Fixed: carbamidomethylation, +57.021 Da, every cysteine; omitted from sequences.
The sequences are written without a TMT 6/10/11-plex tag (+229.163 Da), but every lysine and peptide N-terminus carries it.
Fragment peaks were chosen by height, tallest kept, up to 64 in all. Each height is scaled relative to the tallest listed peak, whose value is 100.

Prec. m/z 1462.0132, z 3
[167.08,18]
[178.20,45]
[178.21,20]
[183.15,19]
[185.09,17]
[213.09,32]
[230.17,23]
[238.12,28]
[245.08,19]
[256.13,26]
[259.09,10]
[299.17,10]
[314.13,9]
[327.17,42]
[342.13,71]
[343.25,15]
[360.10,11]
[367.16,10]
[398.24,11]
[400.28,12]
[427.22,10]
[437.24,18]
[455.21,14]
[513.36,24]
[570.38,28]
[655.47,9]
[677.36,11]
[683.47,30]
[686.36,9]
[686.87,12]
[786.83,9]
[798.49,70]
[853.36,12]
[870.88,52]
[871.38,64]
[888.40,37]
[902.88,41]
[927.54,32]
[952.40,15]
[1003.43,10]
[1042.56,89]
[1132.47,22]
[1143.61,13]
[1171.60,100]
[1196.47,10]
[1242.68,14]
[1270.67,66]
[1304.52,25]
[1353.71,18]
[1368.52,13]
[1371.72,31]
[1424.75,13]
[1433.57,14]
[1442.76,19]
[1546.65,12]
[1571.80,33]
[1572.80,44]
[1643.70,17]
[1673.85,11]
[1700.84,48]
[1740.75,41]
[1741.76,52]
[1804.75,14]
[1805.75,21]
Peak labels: 952.40 (y8) | 1196.47 (y10) | 1368.52 (y12) | 1804.75 (y16) | 902.88 (y16²⁺) | 343.25 (b1) | 400.28 (b2) | 513.36 (b3) | 570.38 (b4) | 683.47 (b5) | 798.49 (b6) | 927.54 (b7) | 1042.56 (b8) | 1171.60 (b9) | 1270.67 (b10) | 1371.72 (b11) | 1442.76 (b12) | 1571.80 (b13) | 1700.84 (b14) | 888.40 (y8-CH4SO) | 1003.43 (y9-CH4SO) | 1132.47 (y10-CH4SO) | 1304.52 (y12-CH4SO) | 1433.57 (y13-CH4SO) | 1546.65 (y14-CH4SO) | 1643.70 (y15-CH4SO) | 1740.75 (y16-CH4SO) | 870.88 (y16-CH4SO²⁺) | 1353.71 (b11-H2O) | 1424.75 (b12-H2O) | 655.47 (a5) | 1143.61 (a9) | 1242.68 (a10) | 167.08 (int PS-H2O) | 185.09 (int PS) | 213.09 (int PD) | 238.12 (int PSA-H2O) | 245.08 (int DE) | 256.13 (int PSA) | 259.09 (int EE) | 314.13 (int EPS) | 327.17 (int PSAA) | 342.13 (int PDE) | 360.10 (int DED) | 437.24 (int EIPP) | 455.21 (int PDEI) | 230.17 (cleaved tag) | 871.38 (y16-CH4SO²⁺ iso1) | 1572.80 (b13 iso1) | 1741.76 (y16-CH4SO iso1) | 1805.75 (y16 iso1)
Putative IDs:
1. LGLGIDEDEVTAEEPSAAVPDEIPPLEGDEDASRM[Oxidation]EEVD | 90%
Modifications: oxidation on M35
Elemental formula: C181[13C]4H292N43[15N]O76S
Calculated mass: 4383.0162 Da
Share of listed intensity explained: 89%
Backbone bonds with an ion: 18 of 38
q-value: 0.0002
From protein: Heat shock protein HSP 90-beta (Hsp90ab1, P11499)
Position in protein: 686-724
Species: Mus musculus
Observed mass: 4383.018 Da

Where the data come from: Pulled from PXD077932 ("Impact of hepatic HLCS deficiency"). The sample material stems from Mus musculus. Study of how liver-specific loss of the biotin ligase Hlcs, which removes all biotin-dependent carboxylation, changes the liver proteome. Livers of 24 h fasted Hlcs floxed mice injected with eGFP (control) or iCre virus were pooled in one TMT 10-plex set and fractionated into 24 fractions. Sample details: run type: fraction series; material: liver; genotype: Hlcs floxed; time: 24 h fasted; tmt mix: eGFP-injected control and iCre-injected Hlcs liver knockout; fraction: 11. Cleavage enzyme: trypsin. Acquisition details: instrument Orbitrap Fusion Lumos, fragmentation HCD.